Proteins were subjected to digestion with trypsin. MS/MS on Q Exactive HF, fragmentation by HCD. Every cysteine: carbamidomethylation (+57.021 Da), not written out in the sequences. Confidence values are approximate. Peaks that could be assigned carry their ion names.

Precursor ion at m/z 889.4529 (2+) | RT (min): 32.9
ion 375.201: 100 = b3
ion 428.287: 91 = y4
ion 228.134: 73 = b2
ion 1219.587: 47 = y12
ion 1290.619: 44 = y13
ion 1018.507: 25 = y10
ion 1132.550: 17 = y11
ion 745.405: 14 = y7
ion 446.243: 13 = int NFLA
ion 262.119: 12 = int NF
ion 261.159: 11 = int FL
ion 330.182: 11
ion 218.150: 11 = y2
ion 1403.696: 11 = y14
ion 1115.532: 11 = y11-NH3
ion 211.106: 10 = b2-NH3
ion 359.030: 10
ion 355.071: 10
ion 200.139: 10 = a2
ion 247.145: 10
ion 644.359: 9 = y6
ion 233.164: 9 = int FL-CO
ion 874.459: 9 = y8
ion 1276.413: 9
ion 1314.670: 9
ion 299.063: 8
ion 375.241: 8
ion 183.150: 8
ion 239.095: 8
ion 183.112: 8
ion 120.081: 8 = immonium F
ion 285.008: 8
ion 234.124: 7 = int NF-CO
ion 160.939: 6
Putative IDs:
* INFLASNGSETSEPLAK [99%]
Modifications: none
Theoretical neutral mass: 1776.8894 Da
Bonds covered: 11 of 16
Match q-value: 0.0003
Observed mass: 1776.891 Da
Stretches of unproven order: I1-N2, G8-S9, S12-E13, P14-L15, A16-K17